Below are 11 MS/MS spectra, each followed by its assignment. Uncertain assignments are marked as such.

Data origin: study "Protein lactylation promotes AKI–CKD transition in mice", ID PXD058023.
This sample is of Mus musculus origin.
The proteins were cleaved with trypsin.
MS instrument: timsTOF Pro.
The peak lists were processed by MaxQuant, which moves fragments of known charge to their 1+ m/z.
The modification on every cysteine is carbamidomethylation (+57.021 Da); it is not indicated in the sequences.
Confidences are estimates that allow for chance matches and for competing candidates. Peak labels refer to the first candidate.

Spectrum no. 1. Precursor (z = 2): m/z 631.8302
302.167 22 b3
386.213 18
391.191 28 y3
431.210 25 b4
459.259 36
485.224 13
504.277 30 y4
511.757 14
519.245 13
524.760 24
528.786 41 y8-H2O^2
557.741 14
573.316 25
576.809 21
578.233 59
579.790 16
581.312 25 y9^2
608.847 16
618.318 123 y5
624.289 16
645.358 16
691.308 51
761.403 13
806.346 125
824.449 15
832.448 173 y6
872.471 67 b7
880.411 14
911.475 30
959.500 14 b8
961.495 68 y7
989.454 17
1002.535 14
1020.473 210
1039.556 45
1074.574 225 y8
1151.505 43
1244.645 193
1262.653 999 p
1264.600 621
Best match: TSLEK[hydroxyisobutyryl]NLSER (strong, 90%)
Chemical formula: C52H91N15O21
Share of listed intensity explained: 52%
Protein: FK506-binding protein 15 (Fkbp15, Q6P9Q6)

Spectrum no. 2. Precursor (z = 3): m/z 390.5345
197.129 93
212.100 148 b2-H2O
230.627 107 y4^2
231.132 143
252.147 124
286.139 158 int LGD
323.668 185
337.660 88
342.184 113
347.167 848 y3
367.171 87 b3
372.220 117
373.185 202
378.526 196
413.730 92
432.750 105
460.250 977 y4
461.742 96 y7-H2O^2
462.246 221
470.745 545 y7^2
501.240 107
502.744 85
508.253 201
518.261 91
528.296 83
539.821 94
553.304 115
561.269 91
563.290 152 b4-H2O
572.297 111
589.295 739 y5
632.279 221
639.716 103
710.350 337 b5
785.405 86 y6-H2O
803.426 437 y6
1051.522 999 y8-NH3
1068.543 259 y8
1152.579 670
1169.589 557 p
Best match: TQHK[hydroxyisobutyryl]ELGDR (strong, 90%)
Chemical formula: C48H80N16O18
Share of listed intensity explained: 64%
Protein: Early endosome antigen 1 (Eea1, Q8BL66)

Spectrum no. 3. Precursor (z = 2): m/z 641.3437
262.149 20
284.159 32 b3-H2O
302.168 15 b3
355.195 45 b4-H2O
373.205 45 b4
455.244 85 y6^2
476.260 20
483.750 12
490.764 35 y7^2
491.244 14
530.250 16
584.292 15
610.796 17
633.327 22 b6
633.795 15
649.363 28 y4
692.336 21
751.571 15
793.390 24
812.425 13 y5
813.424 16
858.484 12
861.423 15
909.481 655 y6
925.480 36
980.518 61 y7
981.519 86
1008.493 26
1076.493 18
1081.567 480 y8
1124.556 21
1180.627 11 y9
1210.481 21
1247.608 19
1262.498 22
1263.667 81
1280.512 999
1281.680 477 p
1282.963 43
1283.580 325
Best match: TVTAPYK[hydroxyisobutyryl]YPR (strong, 85%)
Chemical formula: C60H92N14O17
Share of listed intensity explained: 51%
Protein: Acyl-coenzyme A synthetase ACSM5, mitochondrial (Acsm5, Q8BGA8)

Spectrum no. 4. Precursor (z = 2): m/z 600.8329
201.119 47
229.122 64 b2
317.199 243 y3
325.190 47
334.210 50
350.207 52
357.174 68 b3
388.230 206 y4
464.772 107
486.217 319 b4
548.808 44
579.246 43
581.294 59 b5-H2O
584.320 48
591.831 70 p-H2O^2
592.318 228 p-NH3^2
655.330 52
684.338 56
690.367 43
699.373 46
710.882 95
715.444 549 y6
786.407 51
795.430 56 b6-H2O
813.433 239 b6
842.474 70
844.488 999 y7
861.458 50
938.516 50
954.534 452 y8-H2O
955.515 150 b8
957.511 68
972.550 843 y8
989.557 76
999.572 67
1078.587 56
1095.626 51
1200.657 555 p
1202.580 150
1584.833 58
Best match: DLQEIK[hydroxyisobutyryl]AAAR (strong, 90%)
Chemical formula: C51H89N15O18
Share of listed intensity explained: 78%
Protein: Talin-1 (Tln1, P26039)

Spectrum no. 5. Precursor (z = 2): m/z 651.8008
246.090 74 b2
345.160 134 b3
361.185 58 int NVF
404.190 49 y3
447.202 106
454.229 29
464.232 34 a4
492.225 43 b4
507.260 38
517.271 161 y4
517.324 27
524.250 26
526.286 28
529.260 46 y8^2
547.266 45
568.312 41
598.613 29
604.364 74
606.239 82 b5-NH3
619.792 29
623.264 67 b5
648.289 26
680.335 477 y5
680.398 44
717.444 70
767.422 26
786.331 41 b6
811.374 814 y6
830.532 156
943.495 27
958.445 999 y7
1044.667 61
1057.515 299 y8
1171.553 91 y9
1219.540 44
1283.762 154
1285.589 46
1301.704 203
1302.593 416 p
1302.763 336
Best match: MNVFMYLNDR (very strong, 99%)
Chemical formula: C57H87N15O16S2
Share of listed intensity explained: 70%
Protein: Uromodulin (Umod, Q91X17)

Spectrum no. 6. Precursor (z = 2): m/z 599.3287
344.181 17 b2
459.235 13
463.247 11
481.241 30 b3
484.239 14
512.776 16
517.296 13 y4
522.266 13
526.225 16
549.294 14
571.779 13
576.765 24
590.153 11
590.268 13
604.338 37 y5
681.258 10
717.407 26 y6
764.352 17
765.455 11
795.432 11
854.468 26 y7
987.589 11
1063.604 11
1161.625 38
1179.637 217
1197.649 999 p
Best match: EK[hydroxyisobutyryl]HLSLEQK (weak, 40%)

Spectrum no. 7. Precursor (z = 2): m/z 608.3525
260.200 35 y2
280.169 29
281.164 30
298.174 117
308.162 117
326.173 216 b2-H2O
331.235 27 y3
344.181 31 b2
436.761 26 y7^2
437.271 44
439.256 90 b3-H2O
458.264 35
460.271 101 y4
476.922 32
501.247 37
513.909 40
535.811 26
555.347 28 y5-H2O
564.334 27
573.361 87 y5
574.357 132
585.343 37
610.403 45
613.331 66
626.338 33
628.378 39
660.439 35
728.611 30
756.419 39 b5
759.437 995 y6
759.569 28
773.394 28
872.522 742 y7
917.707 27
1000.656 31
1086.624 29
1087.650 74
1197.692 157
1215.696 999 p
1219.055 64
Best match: EK[hydroxyisobutyryl]IWLEALK (strong, 90%)
Chemical formula: C58H94N12O16
Share of listed intensity explained: 71%
Protein: Interferon gamma inducible protein 47 (Ifi47, Q99M59)

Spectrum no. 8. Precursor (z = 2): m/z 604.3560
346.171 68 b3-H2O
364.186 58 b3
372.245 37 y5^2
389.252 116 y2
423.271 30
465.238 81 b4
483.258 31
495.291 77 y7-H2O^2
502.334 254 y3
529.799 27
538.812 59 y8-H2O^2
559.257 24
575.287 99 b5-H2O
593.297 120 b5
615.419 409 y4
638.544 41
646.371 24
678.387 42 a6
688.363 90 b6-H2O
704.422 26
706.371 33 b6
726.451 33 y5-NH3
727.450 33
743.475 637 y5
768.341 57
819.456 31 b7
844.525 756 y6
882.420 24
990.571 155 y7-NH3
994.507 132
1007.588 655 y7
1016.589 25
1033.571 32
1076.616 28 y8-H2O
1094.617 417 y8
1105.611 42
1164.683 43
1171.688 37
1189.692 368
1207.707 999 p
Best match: LSYTQLLK[hydroxyisobutyryl]R (strong, 90%)
Chemical formula: C55H94N14O16
Share of listed intensity explained: 84%
Protein: Plectin (Plec, Q9QXS1)

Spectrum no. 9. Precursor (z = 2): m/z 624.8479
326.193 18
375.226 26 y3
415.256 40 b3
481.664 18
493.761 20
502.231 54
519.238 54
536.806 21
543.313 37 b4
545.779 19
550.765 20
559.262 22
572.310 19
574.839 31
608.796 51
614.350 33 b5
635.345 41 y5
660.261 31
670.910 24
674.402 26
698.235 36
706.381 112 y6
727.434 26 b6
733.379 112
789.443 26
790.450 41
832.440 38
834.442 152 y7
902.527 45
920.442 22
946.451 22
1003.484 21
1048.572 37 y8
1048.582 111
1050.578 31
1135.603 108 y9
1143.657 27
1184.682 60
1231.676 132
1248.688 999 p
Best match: LSK[hydroxyisobutyryl]QALM[Oxidation]EVK (strong, 90%)
Chemical formula: C54H97N13O18S
Share of listed intensity explained: 58%
Protein: Hexokinase-1 (Hk1, P17710)

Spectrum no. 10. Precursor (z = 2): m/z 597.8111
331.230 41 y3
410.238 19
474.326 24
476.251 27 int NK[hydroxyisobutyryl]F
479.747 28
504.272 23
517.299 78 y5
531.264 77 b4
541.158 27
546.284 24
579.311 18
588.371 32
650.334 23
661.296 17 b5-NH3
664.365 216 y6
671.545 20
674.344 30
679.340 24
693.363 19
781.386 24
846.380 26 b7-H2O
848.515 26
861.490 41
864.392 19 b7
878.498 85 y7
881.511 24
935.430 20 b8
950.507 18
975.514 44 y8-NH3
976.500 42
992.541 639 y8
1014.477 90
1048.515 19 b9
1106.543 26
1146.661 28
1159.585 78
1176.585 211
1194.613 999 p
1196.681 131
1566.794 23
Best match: AMNK[hydroxyisobutyryl]FGEALK (strong, 90%)
Chemical formula: C53H87N13O16S
Share of listed intensity explained: 68%
Protein: N-alpha-acetyltransferase 15, NatA auxiliary subunit (Naa15, Q80UM3)

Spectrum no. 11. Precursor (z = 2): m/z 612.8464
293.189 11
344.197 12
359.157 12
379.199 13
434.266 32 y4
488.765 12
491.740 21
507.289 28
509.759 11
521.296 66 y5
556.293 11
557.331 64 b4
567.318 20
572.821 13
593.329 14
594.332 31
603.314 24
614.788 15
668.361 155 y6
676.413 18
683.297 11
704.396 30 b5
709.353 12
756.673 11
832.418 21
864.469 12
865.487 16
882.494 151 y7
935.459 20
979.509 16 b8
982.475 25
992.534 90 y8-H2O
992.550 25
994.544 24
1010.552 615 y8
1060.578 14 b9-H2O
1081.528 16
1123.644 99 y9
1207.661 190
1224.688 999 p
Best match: TLQK[hydroxyisobutyryl]FSSTVK (strong, 90%)
Chemical formula: C55H93N13O18
Share of listed intensity explained: 78%
Protein: Glycerol-3-phosphate dehydrogenase 1-like protein (Gpd1l, Q3ULJ0)